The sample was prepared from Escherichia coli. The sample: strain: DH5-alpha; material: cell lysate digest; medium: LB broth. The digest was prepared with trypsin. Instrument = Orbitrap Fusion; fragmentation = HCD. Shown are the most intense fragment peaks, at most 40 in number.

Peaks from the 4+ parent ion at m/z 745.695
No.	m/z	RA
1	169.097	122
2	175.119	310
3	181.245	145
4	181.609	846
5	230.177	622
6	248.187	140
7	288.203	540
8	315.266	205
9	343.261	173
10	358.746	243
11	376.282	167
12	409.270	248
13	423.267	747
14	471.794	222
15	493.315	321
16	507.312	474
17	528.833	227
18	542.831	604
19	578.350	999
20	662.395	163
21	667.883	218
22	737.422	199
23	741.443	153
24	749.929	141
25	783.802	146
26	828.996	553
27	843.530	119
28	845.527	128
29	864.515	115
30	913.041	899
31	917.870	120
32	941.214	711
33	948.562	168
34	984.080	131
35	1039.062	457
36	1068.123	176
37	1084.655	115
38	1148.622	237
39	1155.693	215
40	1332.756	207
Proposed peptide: (tmt)-K(tmt)EEPAAAPAPTK(tmt)EEVLLTEIR (near certain, 99%)
Mods: a TMT 6/10/11-plex tag on the N-terminus, a TMT 6/10/11-plex tag on K1 and a TMT 6/10/11-plex tag on K12 | Calculated monoisotopic mass: 2978.7261 Da | Backbone bonds with an ion: 12 of 20 | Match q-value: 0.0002 | Measured neutral mass: 2978.751 Da | Residues whose order the peaks leave open: K1-E2, P10-E14, V15-L16, L17-E19
Fragment ions:
PA internal 169.097
y1 175.119
y2 288.203
b2^2 358.746
b3^2 423.267
b4^2 471.794
b5^2 507.312
b6^2 542.831
b7^2 578.350
b9^2 662.395
parent-NH3^4 741.443
b16^3 783.802
y12^2 828.996
y7 843.530
b3 845.527
y13^2 864.515
y14^2 913.041
y15^2 948.562
y16^2 984.080
y18^2 1068.123
b6 1084.655
b7 1155.693